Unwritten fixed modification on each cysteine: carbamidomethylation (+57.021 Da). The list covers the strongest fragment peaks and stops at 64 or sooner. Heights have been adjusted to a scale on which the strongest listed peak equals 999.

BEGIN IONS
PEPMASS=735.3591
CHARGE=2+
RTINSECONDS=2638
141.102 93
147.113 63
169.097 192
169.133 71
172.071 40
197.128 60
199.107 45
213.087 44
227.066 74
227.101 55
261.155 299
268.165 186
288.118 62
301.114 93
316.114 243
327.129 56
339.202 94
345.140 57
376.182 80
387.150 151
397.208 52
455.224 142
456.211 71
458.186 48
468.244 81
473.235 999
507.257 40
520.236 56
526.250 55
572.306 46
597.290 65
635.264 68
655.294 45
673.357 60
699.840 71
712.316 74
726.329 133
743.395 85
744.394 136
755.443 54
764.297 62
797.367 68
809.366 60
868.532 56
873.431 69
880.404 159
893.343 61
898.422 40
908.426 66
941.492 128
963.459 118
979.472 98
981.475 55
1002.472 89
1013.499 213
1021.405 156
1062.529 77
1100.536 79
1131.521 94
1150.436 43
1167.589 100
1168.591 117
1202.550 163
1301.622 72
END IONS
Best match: APVAEEEATVPN[Deamidated]NK
Est. probability: 90%
Other possibilities: APVAEEEATVPNN[Deamidated]K (confidence 5%)
Localization is not certain.
PTMs: deamidation on N12
Elemental formula: C62H100N16O25
Calculated mass: 1468.7046 Da
Mass error: -0.6 ppm
Cleavages seen: 13 of 13
Source protein: L-lactate dehydrogenase B chain (LDHB, P07195)
Position in protein: 10-23
Organism: Homo sapiens
Neutral mass: 1468.704 Da
Interpreted peaks for the first candidate:
141.102  a2
147.113  y1
169.097  b2
169.133  int(PV-CO)
197.128  int(PV)
213.087  int(PN[Deamidated])
261.155  y2
268.165  b3
327.129  int(PN[Deamidated]N)
339.202  b4
376.182  y3
397.208  int(PVAE)
455.224  y4-H2O
456.211  y4-NH3
468.244  b5
473.235  y4
526.250  int(PVAEE)
572.306  y5
597.290  b6
655.294  int(PVAEEE)
673.357  y6
699.840  y13(2+)
726.329  b7
744.394  y7
797.367  b8
873.431  y8
880.404  b9-H2O
898.422  b9
979.472  b10-H2O
1002.472  y9
1131.521  y10
1202.550  y11
1301.622  y12

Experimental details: This one is from Homo sapiens. Precursor fragmentation: HCD.